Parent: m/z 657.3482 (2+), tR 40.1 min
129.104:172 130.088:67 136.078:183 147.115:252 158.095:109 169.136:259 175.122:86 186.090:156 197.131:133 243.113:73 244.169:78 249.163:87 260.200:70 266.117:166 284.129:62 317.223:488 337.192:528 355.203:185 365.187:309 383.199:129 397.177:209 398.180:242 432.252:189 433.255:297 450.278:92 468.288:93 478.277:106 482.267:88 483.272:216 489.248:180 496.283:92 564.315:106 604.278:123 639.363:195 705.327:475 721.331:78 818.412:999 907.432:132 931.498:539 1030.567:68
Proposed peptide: EGPVILTDQGER
Match confidence: 99%
Competing matches: none close
Molecular formula: C55H92N16O21 | Backbone bonds with an ion: 8 of 11 | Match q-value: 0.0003 | Precursor neutral mass: 1312.682 Da
Annotation:
129.104 172 none
130.088 67 none
136.078 183 none
147.115 252 none
158.095 109 y1-NH3
169.136 259 int. PV-CO
175.122 86 y1
186.090 156 int. QG
197.131 133 int. PV
243.113 73 none
244.169 78 none
249.163 87 none
260.200 70 none
266.117 166 b3-H2O
284.129 62 b3
317.223 488 none
337.192 528 none
355.203 185 a4
365.187 309 b4-H2O
383.199 129 b4
397.177 209 none
398.180 242 none
432.252 189 none
433.255 297 none
450.278 92 none
468.288 93 a5
478.277 106 b5-H2O
482.267 88 none
483.272 216 none
489.248 180 y4
496.283 92 b5
564.315 106 y10++
604.278 123 y5
639.363 195 none
705.327 475 y6
721.331 78 none
818.412 999 y7
907.432 132 none
931.498 539 y8
1030.567 68 y9

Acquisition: Conditions of this sample: material: bacterial cells; medium: meat simulation medium; time: exponential growth phase. The proteins were cleaved with trypsin. Mass spectrometer: Q Exactive HF-X. Fragmentation method: HCD.